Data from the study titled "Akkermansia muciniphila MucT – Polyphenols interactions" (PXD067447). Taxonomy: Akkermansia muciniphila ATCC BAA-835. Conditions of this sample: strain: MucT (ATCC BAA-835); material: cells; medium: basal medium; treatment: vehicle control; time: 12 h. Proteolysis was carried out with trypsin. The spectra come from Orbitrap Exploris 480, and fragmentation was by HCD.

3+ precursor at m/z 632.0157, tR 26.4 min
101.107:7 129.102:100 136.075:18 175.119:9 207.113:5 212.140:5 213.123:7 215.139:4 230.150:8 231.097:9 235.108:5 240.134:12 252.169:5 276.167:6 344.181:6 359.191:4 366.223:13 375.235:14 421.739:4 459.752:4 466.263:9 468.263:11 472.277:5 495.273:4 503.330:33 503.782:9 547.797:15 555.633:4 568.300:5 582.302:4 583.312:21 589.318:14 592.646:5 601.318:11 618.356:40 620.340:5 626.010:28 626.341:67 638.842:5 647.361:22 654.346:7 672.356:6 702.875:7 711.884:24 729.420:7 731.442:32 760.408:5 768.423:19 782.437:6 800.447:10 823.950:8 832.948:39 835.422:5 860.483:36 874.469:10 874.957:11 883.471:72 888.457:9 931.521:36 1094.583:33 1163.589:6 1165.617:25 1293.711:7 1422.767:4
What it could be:
1. KTEIEKAYAELDKVTR (confident, 99%)
Molecular formula: C83H140N22O28
Precursor error: +2.4 ppm
Cleavages seen: 15 of 15
Order not shown by the fragments: none
Explained peaks:
mz,ion
883.471,y15++
626.341,precursor-NH3+++
618.356,y5
832.948,y14++
931.521,y8
860.483,y7
1094.583,y9
503.330,y4
731.442,y6
626.010,precursor-H2O+++
1165.617,y10
711.884,y12++
647.361,y11++
583.312,y10++
768.423,y13++
136.075,imm. Y
547.797,y9++
375.235,y3
589.318,y15+++
366.223,y6++
874.957,y15-NH3++
601.318,b5
800.447,b7
874.469,y15-H2O++
175.119,y1
466.263,y8++
231.097,internal TE
230.150,b2
823.950,y14-H2O++
101.107,a1
729.420,b6
213.123,b2-NH3
702.875,y12-H2O++
1293.711,y11
782.437,b7-H2O
276.167,y2
344.181,internal TEI
1163.589,b10
212.140,b2-H2O
472.277,b4
235.108,internal AY
207.113,internal AY-CO
638.842,b11++
252.169,y4++
760.408,b13++
582.302,b10++
421.739,y7-H2O++
555.633,y14+++
359.191,b3
1422.767,y12